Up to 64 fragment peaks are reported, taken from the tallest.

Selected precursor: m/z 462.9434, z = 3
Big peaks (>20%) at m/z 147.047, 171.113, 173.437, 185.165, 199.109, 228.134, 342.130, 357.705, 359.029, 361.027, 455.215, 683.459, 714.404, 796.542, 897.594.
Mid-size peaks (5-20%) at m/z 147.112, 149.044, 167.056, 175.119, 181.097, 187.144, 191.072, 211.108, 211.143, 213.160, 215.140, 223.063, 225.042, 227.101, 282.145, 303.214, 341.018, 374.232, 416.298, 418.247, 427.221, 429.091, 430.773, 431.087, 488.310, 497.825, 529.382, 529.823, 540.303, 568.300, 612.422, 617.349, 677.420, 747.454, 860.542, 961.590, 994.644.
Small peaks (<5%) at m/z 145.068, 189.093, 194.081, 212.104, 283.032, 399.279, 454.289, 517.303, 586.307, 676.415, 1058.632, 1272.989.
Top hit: VQTPTLAM[Oxidation]LLKR
P(correct): 99%
Modified residues: oxidation on M8 | Elemental formula: C61H111N17O17S | Monoisotopic mass: 1385.8065 Da | Precursor error: +1.4 ppm | Bonds covered: 10 of 11 | Precursor neutral mass: 1385.808 Da
Assigned peaks: {"y1": 175.119, "b2-NH3": 211.108, "b2": 228.134, "y2": 303.214, "y6^2+": 374.232, "y3": 416.298, "y7^2+": 430.773, "y9-CH4SO^2+": 497.825, "y4": 529.382, "y9^2+": 529.823, "y5-CH4SO": 612.422, "y5": 676.415, "y6-CH4SO": 683.459, "y6": 747.454, "y7-CH4SO": 796.542, "y7": 860.542, "y8-CH4SO": 897.594, "y8": 961.590, "y9-CH4SO": 994.644, "y9": 1058.632}

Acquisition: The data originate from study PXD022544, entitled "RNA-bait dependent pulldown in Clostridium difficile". The specimen is from Clostridioides difficile 630. RNA-binding proteins of Clostridium difficile strain 630 were captured from cell lysate with biotinylated bait RNAs on streptavidin beads and identified by mass spectrometry. The sample: strain: 630; material: cell lysate; extract: RNA-bait pull-down eluate (streptavidin beads). Proteins were cut into peptides with trypsin. Acquired on Orbitrap Fusion with HCD.